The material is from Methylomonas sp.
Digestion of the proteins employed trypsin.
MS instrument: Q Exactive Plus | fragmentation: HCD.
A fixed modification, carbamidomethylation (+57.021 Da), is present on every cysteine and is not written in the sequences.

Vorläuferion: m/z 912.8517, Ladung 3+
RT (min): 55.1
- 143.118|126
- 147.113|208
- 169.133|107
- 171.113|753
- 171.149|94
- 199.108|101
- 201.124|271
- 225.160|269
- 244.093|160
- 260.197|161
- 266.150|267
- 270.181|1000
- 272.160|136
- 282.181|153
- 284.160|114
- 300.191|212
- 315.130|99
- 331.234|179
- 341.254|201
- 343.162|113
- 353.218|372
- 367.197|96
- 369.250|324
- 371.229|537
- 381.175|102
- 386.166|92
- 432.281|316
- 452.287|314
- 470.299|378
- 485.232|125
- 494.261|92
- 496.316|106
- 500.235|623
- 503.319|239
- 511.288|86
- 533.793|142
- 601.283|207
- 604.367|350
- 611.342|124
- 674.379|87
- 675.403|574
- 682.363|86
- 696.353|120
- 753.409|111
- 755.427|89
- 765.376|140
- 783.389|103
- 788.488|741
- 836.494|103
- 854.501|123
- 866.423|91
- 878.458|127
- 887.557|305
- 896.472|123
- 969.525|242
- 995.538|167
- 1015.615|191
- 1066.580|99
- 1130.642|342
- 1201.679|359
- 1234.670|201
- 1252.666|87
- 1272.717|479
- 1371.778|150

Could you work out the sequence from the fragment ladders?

The precursor m/z of 912.8517 at charge 3+ translates to a neutral mass of 2735.533 Da.

The y ladder begins at 19.018 (water plus a proton) and is read from the C-terminus:
y1 147.113: +128.095 = K
y2 260.197: +113.084 = L/I
y3 331.234: +71.037 = A
y4 432.281: +101.047 = T
y5 503.319: +71.038 = A
y6 604.367: +101.048 = T
y7 675.403: +71.036 = A
y8 788.488: +113.085 = L/I
y9 887.557: +99.069 = V
y10 1015.615: +128.058 = Q
y11 1130.642: +115.027 = D
y12 1201.679: +71.037 = A
y13 1272.717: +71.038 = A
y14 1371.778: +99.061 = V
Mass difference, last y ion to MH+: 1364.76 = a stretch that the mass alone does not identify

b ladder as read from the N-terminus, with a proton (1.007) as the base:
b2 171.113: +170.106 = a mass that would fit A + V, or G + L/I
b3 270.181: +99.068 = V
b4 369.250: +99.069 = V
b5 470.299: +101.049 = T
b ion 755.427: +285.128 = a mass that would fit E + R, or V + W
b ion 854.501: +99.074 = V
b ion 969.525: +115.024 = D
b ion 1066.580: +97.055 = P

Across the two ladders, b 1066.580 to the complement of y 1371.778: 299.19 = a stretch that the mass alone does not identify

Combined: <gap 170.106>VVT<gap 285.128>VDP<gap 299.19>VAADQVLATATALK. These steps give only the mass of each gap. I and L are not distinguished.

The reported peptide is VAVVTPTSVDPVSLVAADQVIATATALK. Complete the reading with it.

Gap 170.106 -> VA (170.106)
Gap 285.128 -> PTS (285.132)
Gap 299.19 -> VSL (299.185)
The peptide's calculated mass is 2735.532 Da.

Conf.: almost certain, 99%
Fragment assignments: 147.113: y1 | 260.197: y2 | 331.234: y3 | 432.281: y4 | 503.319: y5 | 604.367: y6 | 675.403: y7 | 788.488: y8 | 887.557: y9 | 1015.615: y10 | 1130.642: y11 | 1201.679: y12 | 1272.717: y13 | 1371.778: y14 | 171.113: b2 | 270.181: b3 | 369.250: b4 | 470.299: b5 | 755.427: b8 | 854.501: b9 | 969.525: b10 | 1066.580: b11 | 452.287: b5-H2O | 836.494: b9-H2O | 1234.670: b13-H2O | 143.118: a2 | 341.254: a4 | 199.108: TP internal | 201.124: VT internal | 244.093: DQ internal | 266.150: PVS-H2O internal | 282.181: VVT-H2O internal | 284.160: PVS internal | 300.191: VVT internal | 315.130: ADQ internal | 343.162: DQV internal | 371.229: AVVT internal | 386.166: AADQ internal | 496.316: PVSLV internal | 500.235: PTSVD internal